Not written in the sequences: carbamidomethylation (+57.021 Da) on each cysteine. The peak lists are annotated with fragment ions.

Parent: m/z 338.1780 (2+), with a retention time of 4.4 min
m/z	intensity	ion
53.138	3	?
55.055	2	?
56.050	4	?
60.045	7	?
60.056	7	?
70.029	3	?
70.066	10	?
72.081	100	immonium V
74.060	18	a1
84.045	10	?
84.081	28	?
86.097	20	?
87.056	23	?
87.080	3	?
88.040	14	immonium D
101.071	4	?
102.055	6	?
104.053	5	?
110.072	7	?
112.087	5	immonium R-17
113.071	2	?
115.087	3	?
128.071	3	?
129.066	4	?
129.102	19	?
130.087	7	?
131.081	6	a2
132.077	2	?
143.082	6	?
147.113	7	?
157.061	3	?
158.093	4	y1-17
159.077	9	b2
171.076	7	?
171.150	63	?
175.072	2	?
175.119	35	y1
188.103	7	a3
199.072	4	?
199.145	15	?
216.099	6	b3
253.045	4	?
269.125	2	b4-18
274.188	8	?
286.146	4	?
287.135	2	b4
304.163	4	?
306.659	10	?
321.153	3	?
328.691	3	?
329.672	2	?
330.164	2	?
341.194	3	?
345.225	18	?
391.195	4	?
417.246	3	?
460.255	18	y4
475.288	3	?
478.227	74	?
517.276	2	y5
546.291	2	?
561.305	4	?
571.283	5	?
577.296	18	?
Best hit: TGGAVDR (90%)
Calculated monoisotopic mass: 674.3348 Da
Precursor mass error: +9.9 ppm
Intensity explained: 33%
Backbone bonds with an ion: 4 of 6
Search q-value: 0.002
Protein: Tubulin polymerization-promoting protein family member 3 (Tppp3, Q9CRB6)
Neutral mass: 674.341 Da

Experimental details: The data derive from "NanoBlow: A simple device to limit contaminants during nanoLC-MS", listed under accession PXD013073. Sample: Mus musculus. The study tests a simple gas-curtain device (NanoBlow) that keeps contaminant ions out of the mass spectrometer inlet during nanoLC-MS. A mouse brain tryptic digest was injected repeatedly at two peptide loads to follow contaminant build-up and peptide identifications over many injections. Sample details: material: brain tryptic digest; dose: 100 ng peptide injected. Digested with trypsin. Fragmentation was carried out by HCD, with Q Exactive as the instrument.